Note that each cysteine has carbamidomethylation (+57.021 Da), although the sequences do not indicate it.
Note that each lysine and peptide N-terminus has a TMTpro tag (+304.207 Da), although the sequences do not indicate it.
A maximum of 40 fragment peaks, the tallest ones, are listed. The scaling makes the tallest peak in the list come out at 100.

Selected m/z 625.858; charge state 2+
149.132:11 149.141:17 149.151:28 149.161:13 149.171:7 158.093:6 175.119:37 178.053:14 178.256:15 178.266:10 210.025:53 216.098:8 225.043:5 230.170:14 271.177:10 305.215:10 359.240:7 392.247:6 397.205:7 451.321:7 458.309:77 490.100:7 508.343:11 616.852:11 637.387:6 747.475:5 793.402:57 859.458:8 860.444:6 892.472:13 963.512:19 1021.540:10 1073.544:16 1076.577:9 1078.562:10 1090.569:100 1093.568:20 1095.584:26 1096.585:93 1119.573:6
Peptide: STGQDVALR (high, 99%)
Calculated monoisotopic mass: 1249.6951 Da | Share of listed intensity explained: 33% | Cleavages seen: 5 of 8 | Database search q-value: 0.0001 | Protein's organism: Mus musculus | Measured neutral mass: 1249.701 Da
Interpreted peaks: y4 at 458.31, b5 at 793.40, y1 at 175.12, b7 at 963.51, b6 at 892.47, p-H2O++ at 616.85, tag ion at 305.22, y2-NH3 at 271.18, y8 at 859.46, y3 at 359.24, b1 at 392.25, y1-NH3 at 158.09

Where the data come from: Species sampled: Mus musculus. The sample: material: heart. Proteins were subjected to digestion with trypsin. Instrument = Orbitrap Fusion Lumos; fragmentation = HCD.